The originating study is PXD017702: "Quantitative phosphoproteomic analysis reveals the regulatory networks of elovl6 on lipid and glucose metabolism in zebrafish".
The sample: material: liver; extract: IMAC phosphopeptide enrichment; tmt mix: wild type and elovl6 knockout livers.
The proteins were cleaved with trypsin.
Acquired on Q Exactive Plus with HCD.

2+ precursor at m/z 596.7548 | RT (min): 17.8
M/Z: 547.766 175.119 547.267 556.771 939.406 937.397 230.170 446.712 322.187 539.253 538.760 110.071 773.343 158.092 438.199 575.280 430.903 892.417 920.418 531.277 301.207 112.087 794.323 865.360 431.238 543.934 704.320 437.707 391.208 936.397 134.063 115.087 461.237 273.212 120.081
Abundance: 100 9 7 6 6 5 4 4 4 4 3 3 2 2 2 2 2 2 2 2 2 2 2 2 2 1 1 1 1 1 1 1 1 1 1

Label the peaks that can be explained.
175.119 y(1)+ +R | 322.187 y(2)+ +F | 301.207 b(1)+ +[TMT6plex]-A | 461.237 b(2)+ +C[Carbamidomethyl] | 575.280 b(3)+ +N | 704.320 b(4)+ +E | 158.092 y(1)-NH3+ | 391.208 y(3)-H3PO4+ | 794.323 y(6)-H3PO4+ | 773.343 b(5)-H3PO4+ | 920.418 b(6)-H3PO4+ | 273.212 a(1)+ | 547.766 prec-H3PO4++ | 112.087 immonium R-NH3 | 120.081 immonium F | 230.170 tag ion

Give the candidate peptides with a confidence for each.
[TMT6plex]-AC[Carbamidomethyl]NES[Phospho]FR
Reliability: 99%
Alternatives: -

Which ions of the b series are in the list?
b1, b2, b3 and b4.

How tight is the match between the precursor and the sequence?
m/z calculated: 596.7546. Resulting error: +0.3 ppm.

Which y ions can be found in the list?
y1 and y2.